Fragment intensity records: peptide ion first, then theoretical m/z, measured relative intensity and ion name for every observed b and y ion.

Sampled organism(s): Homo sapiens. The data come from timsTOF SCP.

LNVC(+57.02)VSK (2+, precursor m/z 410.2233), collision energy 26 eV
(234.145, 933) (y2)
(333.213, 846) (y3)
(493.244, 1000) (y4)
(586.302, 423) (b5)
(592.312, 721) (y5)
(673.334, 808) (b6)
(706.355, 760) (y6)

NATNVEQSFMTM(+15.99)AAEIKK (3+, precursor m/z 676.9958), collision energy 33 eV
(275.208, 618) (y2)
(287.135, 618) (b3)
(388.292, 309) (y3)
(500.246, 631) (b5)
(517.334, 356) (y4)
(588.372, 429) (y5)
(593.304, 611) (y10^2)
(636.820, 362) (y11^2)
(659.409, 705) (y6)
(700.849, 691) (y12^2)
(765.371, 570) (y13^2)
(806.444, 517) (y7)
(814.905, 846) (y14^2)
(844.380, 537) (b8)
(871.926, 611) (y15^2)
(907.492, 705) (y8)
(922.450, 1000) (y16^2)
(957.969, 362) (y17^2)
(991.448, 510) (b9)
(1038.532, 477) (y9)
(1185.601, 523) (y10)
(1272.633, 295) (y11)

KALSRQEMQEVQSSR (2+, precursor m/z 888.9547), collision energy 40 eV
(477.242, 889) (y4)
(556.357, 1000) (b5)
(964.452, 639) (y8)
(1201.599, 778) (b10)
(1221.553, 611) (y10)

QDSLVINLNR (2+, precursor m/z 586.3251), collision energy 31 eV
(244.093, 75) (b2)
(289.162, 361) (y2)
(331.125, 444) (b3)
(402.246, 231) (y3)
(444.209, 72) (b4)
(516.289, 630) (y4)
(543.277, 247) (b5)
(629.373, 1000) (y5)
(728.441, 500) (y6)
(841.525, 231) (y7)
(928.557, 331) (y8)
(1043.584, 64) (y9)

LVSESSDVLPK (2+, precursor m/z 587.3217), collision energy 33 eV
(244.166, 64) (y2)
(300.192, 107) (b3)
(357.250, 181) (y3)
(429.234, 113) (b4)
(456.318, 87) (y4)
(516.266, 84) (b5)
(571.345, 68) (y5)
(603.298, 64) (b6)
(658.377, 267) (y6)
(718.325, 273) (b7)
(745.409, 453) (y7)
(817.394, 113) (b8)
(874.452, 65) (y8)
(961.484, 1000) (y9)
(1060.552, 95) (y10)